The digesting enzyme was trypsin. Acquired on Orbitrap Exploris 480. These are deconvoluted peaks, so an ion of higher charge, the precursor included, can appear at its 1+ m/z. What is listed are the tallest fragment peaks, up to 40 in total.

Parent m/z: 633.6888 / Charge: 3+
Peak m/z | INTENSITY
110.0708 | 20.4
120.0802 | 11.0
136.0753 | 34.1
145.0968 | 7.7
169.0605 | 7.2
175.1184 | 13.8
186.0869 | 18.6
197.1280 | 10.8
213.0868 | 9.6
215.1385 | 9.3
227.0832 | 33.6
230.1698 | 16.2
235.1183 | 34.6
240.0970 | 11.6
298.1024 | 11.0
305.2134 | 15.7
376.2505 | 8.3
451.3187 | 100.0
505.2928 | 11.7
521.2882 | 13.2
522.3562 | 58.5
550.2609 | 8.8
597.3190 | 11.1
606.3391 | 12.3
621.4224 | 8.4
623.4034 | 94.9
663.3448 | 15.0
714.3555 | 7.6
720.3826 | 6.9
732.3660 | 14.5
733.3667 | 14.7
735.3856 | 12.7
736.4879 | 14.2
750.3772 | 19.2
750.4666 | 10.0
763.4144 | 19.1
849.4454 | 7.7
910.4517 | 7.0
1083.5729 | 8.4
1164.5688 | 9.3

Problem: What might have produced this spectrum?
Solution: HPSEVLSVGQEITAK[TMTpro] [very high, 99%]

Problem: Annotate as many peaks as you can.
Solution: y1 451.3187, y3 623.4034, y2 522.3562, b2 235.1183, immonium H 110.0708, b7 750.3772, GQ internal 186.0869, cleaved tag 305.2134, b6 663.3448, b7-H2O 732.3660, y4 736.4879, IT-H2O internal 197.1280, IT internal 215.1385, b5 550.2609, b8 849.4454

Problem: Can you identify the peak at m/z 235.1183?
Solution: The peak at m/z 235.1183 is the ion b2, which here means the first 2 residues (HP), charge 1+.

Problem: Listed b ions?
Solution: b2, b5, b6, b7 and b8.

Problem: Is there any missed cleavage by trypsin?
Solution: It has none.